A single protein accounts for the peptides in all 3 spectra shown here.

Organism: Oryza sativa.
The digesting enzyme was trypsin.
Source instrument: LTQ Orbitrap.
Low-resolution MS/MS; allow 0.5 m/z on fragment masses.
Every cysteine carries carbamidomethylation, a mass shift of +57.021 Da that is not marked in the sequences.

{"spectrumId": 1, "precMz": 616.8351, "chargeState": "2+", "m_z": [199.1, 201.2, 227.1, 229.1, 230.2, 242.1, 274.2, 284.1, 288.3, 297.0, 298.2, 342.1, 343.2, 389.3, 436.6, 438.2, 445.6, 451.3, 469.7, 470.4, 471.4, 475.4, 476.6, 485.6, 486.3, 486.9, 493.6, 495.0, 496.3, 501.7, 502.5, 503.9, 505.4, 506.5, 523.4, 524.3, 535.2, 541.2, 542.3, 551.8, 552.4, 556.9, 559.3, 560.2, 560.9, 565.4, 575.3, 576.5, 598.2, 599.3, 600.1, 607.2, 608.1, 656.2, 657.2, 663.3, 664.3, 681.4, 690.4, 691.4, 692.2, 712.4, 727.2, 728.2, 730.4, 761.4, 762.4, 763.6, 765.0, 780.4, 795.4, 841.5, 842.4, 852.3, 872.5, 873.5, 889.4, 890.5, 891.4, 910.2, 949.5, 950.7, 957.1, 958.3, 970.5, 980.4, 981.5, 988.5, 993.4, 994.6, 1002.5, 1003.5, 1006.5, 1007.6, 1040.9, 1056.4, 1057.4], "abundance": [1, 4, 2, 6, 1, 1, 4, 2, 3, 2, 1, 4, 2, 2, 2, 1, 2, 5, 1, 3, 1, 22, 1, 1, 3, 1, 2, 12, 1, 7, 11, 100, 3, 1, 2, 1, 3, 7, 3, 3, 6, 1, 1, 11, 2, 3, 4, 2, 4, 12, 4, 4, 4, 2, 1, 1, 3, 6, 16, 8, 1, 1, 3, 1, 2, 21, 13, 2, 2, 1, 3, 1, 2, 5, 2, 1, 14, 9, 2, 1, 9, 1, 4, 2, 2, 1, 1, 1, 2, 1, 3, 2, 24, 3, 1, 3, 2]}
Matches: {"LLGPGNETYIR": "99%"}
Ion assignments: [(288.3, "y2"), (451.3, "y3"), (475.4, "y8(2+)"), (495.0, "y9-H2O(2+)"), (503.9, "y9(2+)"), (560.2, "y10(2+)"), (795.4, "y6"), (949.5, "y8"), (950.7, "y8 isotope"), (1006.5, "y9"), (1007.6, "y9 isotope")]

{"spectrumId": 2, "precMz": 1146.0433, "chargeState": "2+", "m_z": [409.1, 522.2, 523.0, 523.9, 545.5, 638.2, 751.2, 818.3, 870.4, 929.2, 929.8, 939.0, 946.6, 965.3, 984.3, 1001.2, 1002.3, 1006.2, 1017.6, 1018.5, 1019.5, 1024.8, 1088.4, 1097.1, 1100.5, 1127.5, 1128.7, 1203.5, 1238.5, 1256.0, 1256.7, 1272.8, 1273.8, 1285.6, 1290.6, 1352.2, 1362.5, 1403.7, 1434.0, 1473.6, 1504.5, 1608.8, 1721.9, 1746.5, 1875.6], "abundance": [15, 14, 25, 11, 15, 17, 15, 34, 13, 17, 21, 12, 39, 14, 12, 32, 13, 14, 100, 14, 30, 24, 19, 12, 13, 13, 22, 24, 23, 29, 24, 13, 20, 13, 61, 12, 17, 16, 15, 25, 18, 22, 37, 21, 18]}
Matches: {"ANVEDEETLSSVAQCIEQLR": "99%"}
Ion assignments: [(818.3, "y6"), (870.4, "b8-H2O"), (946.6, "y7"), (984.3, "b9-NH3"), (1001.2, "b9"), (1002.3, "b9 isotope"), (1017.6, "y8"), (1018.5, "y8 isotope"), (1088.4, "b10"), (1203.5, "y10"), (1290.6, "y11"), (1403.7, "y12"), (1473.6, "b14"), (1504.5, "y13"), (1746.5, "b16"), (1875.6, "b17")]

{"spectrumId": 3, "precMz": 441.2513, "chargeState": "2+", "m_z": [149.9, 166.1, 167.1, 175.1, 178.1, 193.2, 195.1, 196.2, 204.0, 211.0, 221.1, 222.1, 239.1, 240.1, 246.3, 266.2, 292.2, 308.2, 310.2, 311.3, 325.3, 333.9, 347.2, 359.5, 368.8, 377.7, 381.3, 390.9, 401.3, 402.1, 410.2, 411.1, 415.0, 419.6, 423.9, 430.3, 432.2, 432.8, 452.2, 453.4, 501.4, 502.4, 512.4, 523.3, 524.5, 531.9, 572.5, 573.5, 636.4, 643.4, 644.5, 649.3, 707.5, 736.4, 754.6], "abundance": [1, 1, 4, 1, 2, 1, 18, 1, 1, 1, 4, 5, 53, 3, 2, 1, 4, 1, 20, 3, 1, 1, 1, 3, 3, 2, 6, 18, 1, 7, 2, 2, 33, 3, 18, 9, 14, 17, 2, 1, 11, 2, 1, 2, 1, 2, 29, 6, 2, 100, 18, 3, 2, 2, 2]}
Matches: {"THAAAAIAR": "99%"}
Ion assignments: [(221.1, "b2-H2O"), (222.1, "b2-NH3"), (239.1, "b2"), (292.2, "b3-H2O"), (310.2, "b3"), (381.3, "b4"), (390.9, "y8(2+)"), (430.3, "y4"), (432.2, "precursor-H2O(2+)"), (452.2, "b5"), (501.4, "y5"), (502.4, "y5 isotope"), (523.3, "b6"), (572.5, "y6"), (573.5, "y6 isotope"), (636.4, "b7"), (643.4, "y7"), (644.5, "y7 isotope"), (707.5, "b8")]

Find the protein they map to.
C2 domain-containing protein (OsJ_20645, B9FS99).